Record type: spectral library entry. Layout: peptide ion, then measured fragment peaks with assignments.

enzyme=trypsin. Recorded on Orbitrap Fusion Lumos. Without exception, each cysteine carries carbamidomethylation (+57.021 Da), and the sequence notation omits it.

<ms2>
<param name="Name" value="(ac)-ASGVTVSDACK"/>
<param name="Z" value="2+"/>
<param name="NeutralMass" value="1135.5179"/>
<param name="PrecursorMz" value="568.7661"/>
<MZ>780.36 580.24 240.10 258.11 679.31 307.14 378.18 129.10 290.12 493.21 272.11 183.08 440.21 327.17 936.44 147.11 280.13 201.12 249.12 221.13 879.43 120.08 357.18 1117.53 173.13 136.08 329.18 391.18 216.13 114.06 258.14 311.17 189.07 133.04 259.17 345.18 272.17 762.34 458.22 240.13 419.17 244.13 261.16 739.35 110.07 289.13 201.09 212.10 606.32 456.21 145.06 175.12 273.12 133.06 255.15 474.22 226.12 263.10 562.23 422.20 576.30 1005.45 371.17 215.14</MZ>
<ab>100 53 51 38 30 25 20 14 13 12 12 11 11 10 9 9 9 8 8 8 8 7 7 7 6 6 6 6 6 6 6 6 5 5 5 4 4 4 4 4 4 4 4 4 4 3 3 3 3 3 3 3 3 3 3 3 3 3 3 3 2 2 2 2</ab>
<annotation>"y7+" "y5+" "b3-H2O+" "b3+" "y6+" "y2+" "y3+" "y1-H2O+" "y2-NH3+" "y4+" "" "b2-H2O+" "y8++" "" "y9+" "y1+" "" "VT internal" "" "" "y8+" "" "b4+" "" "VT-CO internal" "" "a4+" "" "" "b1+" "GVT internal" "" "" "immonium C(cam)" "" "SGVT internal" "" "y7-H2O+" "b5+" "GVT-H2O internal" "" "SGV internal" "" "" "" "y2-H2O+" "b2+" "" "" "" "SG internal" "" "" "" "" "" "SGV-H2O internal" "" "y5-H2O+" "" "" "" "" ""</annotation>
</ms2>
Conf.: 99%

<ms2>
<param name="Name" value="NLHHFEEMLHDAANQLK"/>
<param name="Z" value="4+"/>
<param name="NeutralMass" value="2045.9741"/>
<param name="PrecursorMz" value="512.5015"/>
<MZ>763.45 1682.78 1942.91 896.45 759.40 762.45 1545.71 382.23 381.73 1819.84 1829.82 644.37 233.16 665.40 200.14 1403.60 565.35 573.33 236.07 907.40 1269.62 1038.44 787.34 178.27 778.35 284.20 564.35 1398.64 1260.72 924.40 1441.62 337.12 201.12 260.20 251.15 934.39 803.34 451.27 199.11 179.05 842.39 454.21 175.12 171.11 253.09 588.75 847.39 879.44 530.30 750.35 611.28 183.11 505.27 716.80 712.30 1047.48 197.13 275.13 520.22 504.24 811.32 243.11 650.28 492.22</MZ>
<ab>100 75 65 61 60 54 53 48 43 40 34 33 33 31 27 25 22 18 16 15 14 13 12 12 11 11 11 11 11 11 11 10 10 10 9 9 9 9 9 8 8 8 8 8 8 8 7 7 7 7 7 7 7 7 6 6 6 6 6 6 6 6 6 6</ab>
<annotation>"" "y14+" "" "y8+" "y7+" "" "b13+" "" "" "y15+" "" "y6+" "" "" "a2+" "b11+" "" "y5+" "" "b7+" "y11+" "b8+" "" "" "b6+" "" "" "y12+" "" "" "" "" "" "y2+" "LH internal" "" "" "" "" "" "" "b7++" "" "" "HD internal" "" "" "y8-NH3+" "" "" "" "" "y9++" "" "" "" "" "HH internal" "" "" "" "NQ internal" "" "b12+++"</annotation>
</ms2>
Conf.: 99%

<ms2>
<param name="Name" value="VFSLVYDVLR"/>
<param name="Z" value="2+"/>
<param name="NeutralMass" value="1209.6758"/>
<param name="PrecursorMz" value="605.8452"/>
<MZ>1210.62 964.55 251.10 764.43 665.36 120.08 219.15 1001.50 877.51 833.48 175.12 888.42 932.55 183.15 387.27 279.10 1111.61 136.08 247.14 211.14 773.39 316.17 1114.59 502.30 660.31 574.29 334.18 1097.55 201.12 443.20 461.21 147.11 718.45 1345.71 199.18 129.10 110.07 1036.50 235.11 373.28 1008.52 260.20 1188.65 755.51 1079.53 378.17 868.60 542.26 348.12 578.29 178.27 597.31 173.13 387.20 370.17 439.26 870.40 431.19 215.14 197.13 330.18 1054.51 573.28 200.14</MZ>
<ab>100 84 43 36 36 28 27 22 19 18 16 16 15 15 13 13 12 12 11 10 10 9 9 7 7 7 7 6 6 6 6 5 5 5 5 5 4 4 4 4 4 4 4 3 3 3 3 3 3 3 3 3 3 3 3 3 3 3 3 2 2 2 2 2</ab>
<annotation>"" "y8+" "" "y6+" "y5+" "immonium F" "a2+" "" "y7+" "" "y1+" "" "" "" "y3+" "" "y9+" "immonium Y" "b2+" "" "" "b3-H2O+" "" "y4+" "" "" "b3+" "" "SL internal" "" "" "" "" "" "" "" "" "" "FS internal" "" "" "" "" "" "" "" "" "" "" "" "" "" "SL-CO internal" "" "" "y7++" "" "" "" "" "" "" "" ""</annotation>
</ms2>
Conf.: 99%